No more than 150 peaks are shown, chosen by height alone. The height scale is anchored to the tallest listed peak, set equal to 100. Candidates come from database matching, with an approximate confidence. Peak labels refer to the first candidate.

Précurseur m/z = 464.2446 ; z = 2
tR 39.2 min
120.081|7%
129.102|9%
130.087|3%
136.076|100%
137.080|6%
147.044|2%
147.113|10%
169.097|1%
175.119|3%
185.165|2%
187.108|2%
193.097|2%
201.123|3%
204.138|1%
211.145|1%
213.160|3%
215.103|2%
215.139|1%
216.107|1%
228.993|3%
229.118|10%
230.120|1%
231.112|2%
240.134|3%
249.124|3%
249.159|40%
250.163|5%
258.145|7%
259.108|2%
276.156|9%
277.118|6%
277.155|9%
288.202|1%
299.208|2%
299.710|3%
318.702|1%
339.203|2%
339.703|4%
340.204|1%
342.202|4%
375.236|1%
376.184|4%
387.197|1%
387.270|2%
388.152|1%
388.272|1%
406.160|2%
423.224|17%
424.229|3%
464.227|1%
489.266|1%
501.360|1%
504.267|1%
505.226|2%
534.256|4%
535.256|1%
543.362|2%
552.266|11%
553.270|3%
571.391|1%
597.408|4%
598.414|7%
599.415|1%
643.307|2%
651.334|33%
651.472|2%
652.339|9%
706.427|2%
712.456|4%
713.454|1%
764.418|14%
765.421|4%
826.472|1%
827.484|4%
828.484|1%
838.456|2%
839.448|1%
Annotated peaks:
147.11: y1
276.16: y2
423.22: y3
552.27: y4
651.33: y5
764.42: y6
277.16: b2
129.10: y1-H2O
130.09: y1-NH3
258.15: y2-H2O
534.26: y4-H2O
249.16: a2
185.17: internal LV-CO
201.12: internal VE-CO
213.16: internal LV
229.12: internal VE
249.12: internal EF-CO
259.11: internal EF-H2O
277.12: internal EF
342.20: internal LVE
388.15: internal EFE-H2O
406.16: internal EFE
505.23: internal VEFE
120.08: immonium F
136.08: immonium Y
137.08: immonium Y isotope
230.12: internal VE isotope
250.16: a2 isotope
424.23: y3 isotope
535.26: y4-H2O isotope
553.27: y4 isotope
652.34: y5 isotope
765.42: y6 isotope
Hits:
1) YLVEFEK: 0.99
Modifications: none | Precursor mass error: -0.3 ppm | Backbone bonds with an ion: 6 of 6 | Residues whose order the peaks leave open: none

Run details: Conditions of this sample: organism: Metallosphaera javensis; material: whole cells; treatment: none (host monoculture). Cleavage enzyme: trypsin. Mass spectrometer Orbitrap Exploris 480, fragmentation HCD.